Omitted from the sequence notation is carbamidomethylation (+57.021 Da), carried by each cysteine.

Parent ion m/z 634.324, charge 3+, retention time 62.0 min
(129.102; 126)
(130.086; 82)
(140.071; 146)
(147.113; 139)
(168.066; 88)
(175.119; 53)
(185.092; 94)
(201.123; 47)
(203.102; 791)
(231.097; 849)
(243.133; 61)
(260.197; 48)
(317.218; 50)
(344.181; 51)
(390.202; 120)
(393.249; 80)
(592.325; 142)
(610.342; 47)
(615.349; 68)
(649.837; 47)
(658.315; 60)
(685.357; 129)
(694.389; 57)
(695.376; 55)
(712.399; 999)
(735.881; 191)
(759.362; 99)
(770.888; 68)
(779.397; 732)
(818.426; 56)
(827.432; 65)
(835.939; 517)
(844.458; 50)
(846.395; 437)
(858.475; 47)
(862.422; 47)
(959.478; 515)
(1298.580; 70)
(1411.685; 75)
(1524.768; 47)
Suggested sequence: TEISTADSLRDPPSNGLK - 0.99
PTMs: none; Calculated mass: 1899.9538 Da; Explained intensity: 73%; Bonds covered: 12 of 17; Organism: Saccharomyces cerevisiae
Fragment annotation:
- y7, 712.399
- b2, 231.097
- a2, 203.102
- y15^2, 779.397
- y16^2, 835.939
- y14^2, 735.881
- y11^2, 592.325
- y1, 147.113
- y13^2, 685.357
- y1-18, 129.102
- int(PS), 185.092
- y1-17, 130.086
- y6, 615.349
- y15-17^2, 770.888
- y8, 827.432
- int(EI), 243.133
- y7-18, 694.389
- y7-17, 695.376
- b3, 344.181
- y3, 317.218
- y2, 260.197
- y12^2, 649.837
- int(IS), 201.123

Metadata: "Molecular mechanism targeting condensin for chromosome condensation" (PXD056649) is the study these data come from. The sample was obtained from Saccharomyces cerevisiae. Sample conditions: material: recombinant full-length Sgo1 with condensin holo-complex; treatment: BS3 crosslinking; extract: gel band, GluC then trypsin digest. Protease: trypsin. Instrument | Orbitrap Fusion Lumos.